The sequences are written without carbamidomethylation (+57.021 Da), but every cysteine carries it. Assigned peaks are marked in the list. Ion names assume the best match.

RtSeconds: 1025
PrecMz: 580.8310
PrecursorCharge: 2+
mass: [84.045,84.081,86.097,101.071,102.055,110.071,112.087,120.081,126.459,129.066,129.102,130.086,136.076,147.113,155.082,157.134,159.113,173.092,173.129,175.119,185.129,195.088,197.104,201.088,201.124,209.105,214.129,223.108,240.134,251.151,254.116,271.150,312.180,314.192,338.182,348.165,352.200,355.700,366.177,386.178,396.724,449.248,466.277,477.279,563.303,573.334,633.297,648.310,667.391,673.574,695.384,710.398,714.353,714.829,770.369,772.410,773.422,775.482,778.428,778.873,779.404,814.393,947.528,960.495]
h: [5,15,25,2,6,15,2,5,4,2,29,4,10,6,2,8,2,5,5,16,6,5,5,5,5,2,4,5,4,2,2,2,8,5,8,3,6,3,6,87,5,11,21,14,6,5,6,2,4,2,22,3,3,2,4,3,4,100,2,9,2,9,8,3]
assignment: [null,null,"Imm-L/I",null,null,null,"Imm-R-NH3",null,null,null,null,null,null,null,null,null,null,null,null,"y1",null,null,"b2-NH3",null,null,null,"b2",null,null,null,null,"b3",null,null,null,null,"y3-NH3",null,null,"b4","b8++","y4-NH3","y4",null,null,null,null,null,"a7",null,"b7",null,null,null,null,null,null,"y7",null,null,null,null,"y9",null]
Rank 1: GRGDPVLPPPR (prob. 0.99)
Modified residues: none
Calculated mass: 1159.6462 Da
Share of listed intensity explained: 53%
Bonds covered: 6 of 10
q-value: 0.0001
Protein: Exocyst complex component Sec3 PIP2-binding N-terminal domain-containing protein (SMACR_00690, A0A8S8ZXZ4)
Protein positions: 415-425
Taxon: Sordaria macrospora
Measured neutral mass: 1159.647 Da
Order not shown by the fragments: G1-R2, P5-L7

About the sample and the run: Species: Sordaria macrospora. Experimental condition: strain: R19027 (wild type); genotype: wild type; genome: PRJNA391581; material: mycelium; time: 7 days; medium: BMM liquid medium; method: trypsin digestion, pH 8. Proteolytic enzyme: trypsin.